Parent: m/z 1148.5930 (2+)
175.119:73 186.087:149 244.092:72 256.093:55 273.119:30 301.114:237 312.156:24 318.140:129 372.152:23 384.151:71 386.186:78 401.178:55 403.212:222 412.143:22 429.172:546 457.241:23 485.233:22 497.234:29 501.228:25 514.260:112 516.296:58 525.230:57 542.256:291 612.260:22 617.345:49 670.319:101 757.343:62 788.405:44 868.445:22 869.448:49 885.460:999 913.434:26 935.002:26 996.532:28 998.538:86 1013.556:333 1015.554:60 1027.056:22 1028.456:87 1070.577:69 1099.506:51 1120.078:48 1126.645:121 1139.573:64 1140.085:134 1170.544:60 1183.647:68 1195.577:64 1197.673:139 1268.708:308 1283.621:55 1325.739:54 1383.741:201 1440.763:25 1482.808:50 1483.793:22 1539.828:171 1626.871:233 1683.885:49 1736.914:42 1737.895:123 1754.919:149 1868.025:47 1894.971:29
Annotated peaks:
  175.119 y1 +R
  403.212 y3 +PM
  516.296 y4 +L
  617.345 y5 +T
  788.405 y7 +GN
  885.460 y8 +P
  1013.556 y9 +K
  1126.645 y10 +I
  1197.673 y11 +A
  1268.708 y12 +A
  1383.741 y13 +D
  1482.808 y14 +V
  1539.828 y15 +G
  1626.871 y16 +S
  1754.919 y17 +Q
  998.538 y19^2 +QI
  186.087 b2 +(+57.02)-AG
  301.114 b3 +D
  429.172 b4 +Q
  542.256 b5 +I
  670.319 b6 +Q
  757.343 b7 +S
  913.434 b9 +GV
  1028.456 b10 +D
  1099.506 b11 +A
  1170.544 b12 +A
  1283.621 b13 +I
  386.186 y3-17
  996.532 y9-17
  1736.914 y17-18
  1737.895 y17-17
  869.448 y17-17^2
  412.143 b4-17
  525.230 b5-17
  273.119 a3
  401.178 a4
  514.260 a5
  1139.573 parent-18^2
  1140.085 parent-17^2
  244.092 int(DQ)
  457.241 int(QIQS)
  485.233 int(DQIQ)
Sequence: (+57.02)-AGDQIQSGVDAAIKPGNTLPMR
Conf.: 0.70

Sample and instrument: Recorded for this sample: method: data-dependent acquisition. The proteins underwent trypsin digestion. Peptide fragmentation: HCD.